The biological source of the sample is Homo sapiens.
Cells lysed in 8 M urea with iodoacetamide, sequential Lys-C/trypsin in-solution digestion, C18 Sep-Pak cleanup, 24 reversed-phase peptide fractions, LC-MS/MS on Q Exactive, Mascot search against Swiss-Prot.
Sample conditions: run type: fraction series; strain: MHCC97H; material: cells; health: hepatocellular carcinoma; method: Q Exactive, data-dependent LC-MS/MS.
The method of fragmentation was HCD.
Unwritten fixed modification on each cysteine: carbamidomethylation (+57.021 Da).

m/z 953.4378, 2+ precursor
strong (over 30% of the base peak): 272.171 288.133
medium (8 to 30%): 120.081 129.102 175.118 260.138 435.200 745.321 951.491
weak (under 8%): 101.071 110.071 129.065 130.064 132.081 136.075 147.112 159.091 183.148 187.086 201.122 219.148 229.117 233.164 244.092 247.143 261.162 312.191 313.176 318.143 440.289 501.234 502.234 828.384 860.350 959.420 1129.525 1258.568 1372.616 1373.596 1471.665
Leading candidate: TWFVNEGLVDGWDDPR, probability 99%
Chemical formula: C87H120N22O27
Calculated mass: 1904.8693 Da
Precursor error: -4.3 ppm
Matched intensity: 71%
From protein: Bifunctional glutamate/proline--tRNA ligase (EPRS1, P07814)
Location: 439-454
Marked peaks:
immonium F: 120.081
immonium W: 159.091
y1: 175.118
int(FV-CO): 219.148
int(NE): 244.092
int(FV): 247.143
a2: 260.138
y2: 272.171
b2: 288.133
b3: 435.200
y6: 745.321
y7: 860.350
y8: 959.420
y10: 1129.525
y11: 1258.568
y12: 1372.616
y13: 1471.665